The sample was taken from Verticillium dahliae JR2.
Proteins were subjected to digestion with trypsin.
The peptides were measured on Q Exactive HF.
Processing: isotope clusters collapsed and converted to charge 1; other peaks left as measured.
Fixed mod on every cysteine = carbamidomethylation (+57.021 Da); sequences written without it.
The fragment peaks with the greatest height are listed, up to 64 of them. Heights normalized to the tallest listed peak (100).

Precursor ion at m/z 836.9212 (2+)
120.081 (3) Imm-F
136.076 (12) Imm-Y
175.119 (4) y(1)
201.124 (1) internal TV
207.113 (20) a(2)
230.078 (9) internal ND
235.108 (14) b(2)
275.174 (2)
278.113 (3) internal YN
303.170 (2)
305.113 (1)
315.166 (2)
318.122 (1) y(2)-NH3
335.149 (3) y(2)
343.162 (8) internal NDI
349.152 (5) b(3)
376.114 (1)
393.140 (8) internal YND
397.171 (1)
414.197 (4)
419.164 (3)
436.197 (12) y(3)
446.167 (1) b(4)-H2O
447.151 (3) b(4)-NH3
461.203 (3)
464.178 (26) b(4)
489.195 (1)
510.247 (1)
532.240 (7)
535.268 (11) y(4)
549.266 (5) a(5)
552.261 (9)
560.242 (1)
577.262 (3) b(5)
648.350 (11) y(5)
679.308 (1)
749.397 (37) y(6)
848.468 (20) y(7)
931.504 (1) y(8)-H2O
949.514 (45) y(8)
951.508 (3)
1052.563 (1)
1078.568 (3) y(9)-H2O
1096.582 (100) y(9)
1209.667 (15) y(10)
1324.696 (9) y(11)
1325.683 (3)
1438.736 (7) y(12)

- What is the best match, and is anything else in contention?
  AYNDIFTVTLVTCR (prob. 0.99)

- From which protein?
  Biotin carboxylase (BJF96_g3229, A0AA44WMY0), residues 1752 to 1765 (shared; other genes: 1).

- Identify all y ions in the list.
  y1, y2, y3, y4, y5, y6, y7, y8, y9, y10, y11 and y12.

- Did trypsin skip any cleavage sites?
  It has none.